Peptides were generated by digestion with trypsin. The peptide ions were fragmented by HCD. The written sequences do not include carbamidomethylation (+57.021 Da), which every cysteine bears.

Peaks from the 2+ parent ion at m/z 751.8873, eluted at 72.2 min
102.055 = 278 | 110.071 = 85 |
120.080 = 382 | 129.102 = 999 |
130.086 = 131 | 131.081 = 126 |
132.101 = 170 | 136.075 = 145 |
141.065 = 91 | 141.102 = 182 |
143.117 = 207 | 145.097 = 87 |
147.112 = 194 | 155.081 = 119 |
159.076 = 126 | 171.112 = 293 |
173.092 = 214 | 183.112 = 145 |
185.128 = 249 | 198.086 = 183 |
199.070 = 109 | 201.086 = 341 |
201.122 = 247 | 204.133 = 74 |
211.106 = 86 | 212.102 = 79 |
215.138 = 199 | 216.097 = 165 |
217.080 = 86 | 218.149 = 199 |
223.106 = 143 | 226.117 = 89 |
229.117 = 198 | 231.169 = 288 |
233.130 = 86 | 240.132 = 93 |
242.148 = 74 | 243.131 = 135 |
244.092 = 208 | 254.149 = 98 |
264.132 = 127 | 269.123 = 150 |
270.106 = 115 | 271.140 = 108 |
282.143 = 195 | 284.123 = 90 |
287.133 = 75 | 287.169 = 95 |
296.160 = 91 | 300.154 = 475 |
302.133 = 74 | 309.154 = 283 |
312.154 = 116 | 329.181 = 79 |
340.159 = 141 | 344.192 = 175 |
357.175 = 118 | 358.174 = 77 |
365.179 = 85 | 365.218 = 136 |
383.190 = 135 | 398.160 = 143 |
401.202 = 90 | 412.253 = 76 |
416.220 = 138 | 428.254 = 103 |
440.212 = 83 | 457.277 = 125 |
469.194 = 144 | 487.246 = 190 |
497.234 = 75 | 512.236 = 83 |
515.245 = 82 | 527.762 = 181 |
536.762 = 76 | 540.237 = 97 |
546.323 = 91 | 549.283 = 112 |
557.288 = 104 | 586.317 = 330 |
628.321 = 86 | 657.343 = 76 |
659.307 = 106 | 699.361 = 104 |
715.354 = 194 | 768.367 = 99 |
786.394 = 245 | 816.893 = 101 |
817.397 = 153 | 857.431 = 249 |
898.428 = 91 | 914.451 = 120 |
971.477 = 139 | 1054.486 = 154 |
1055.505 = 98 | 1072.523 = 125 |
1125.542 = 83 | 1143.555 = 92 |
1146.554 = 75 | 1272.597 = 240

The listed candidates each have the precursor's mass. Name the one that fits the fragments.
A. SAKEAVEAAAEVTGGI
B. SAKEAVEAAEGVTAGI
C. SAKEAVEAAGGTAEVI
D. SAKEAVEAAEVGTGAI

C, peptide SAKEAVEAAGGTAEVI.

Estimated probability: 0.99
Ion assignments: 132.101 y1, 231.169 y2, 159.076 b2, 287.169 b3, 487.246 b5, 586.317 b6, 715.354 b7, 786.394 b8, 857.431 b9, 914.451 b10, 971.477 b11, 1072.523 b12, 536.762 b12++, 1143.555 b13, 1272.597 b14, 628.321 y7-H2O, 699.361 y8-H2O, 141.065 b2-H2O, 1055.505 b12-NH3, 527.762 b12-H2O++, 1125.542 b13-H2O, 131.081 a2, 198.086 internal GGT-H2O, 216.097 internal GGT, 282.143 internal EAV-H2O, 284.123 internal TAE-H2O, 287.133 internal AGGT, 300.154 internal EAV, 302.133 internal TAE, 329.181 internal AKE, 401.202 internal TAEV, 102.055 imm E